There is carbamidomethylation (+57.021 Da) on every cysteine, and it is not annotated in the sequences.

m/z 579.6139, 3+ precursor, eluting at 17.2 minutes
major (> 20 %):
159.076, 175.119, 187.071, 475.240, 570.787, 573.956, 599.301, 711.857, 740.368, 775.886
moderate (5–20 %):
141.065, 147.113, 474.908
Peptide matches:
1. GEAGPQGPRGSEGPQ(+0.98)GVR: 0.75
2. anything else: 0.25
Observed mass: 1735.820 Da
What each peak is:
| m/z | ion |
|---|---|
| 159.076 | a_2 |
| 175.119 | y_1 |
| 187.071 | b_2 |
| 570.787 | y_11^2 |
| 599.301 | y_12^2 |
| 711.857 | y_14^2 |
| 740.368 | y_15^2 |
| 775.886 | y_16^2 |

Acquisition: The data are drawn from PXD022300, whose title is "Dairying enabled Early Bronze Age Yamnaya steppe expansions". Recorded for this sample: organism: Homo sapiens; material: dental calculus (ancient). Enzyme used for proteolysis: trypsin. Analysis was carried out on Q Exactive HF.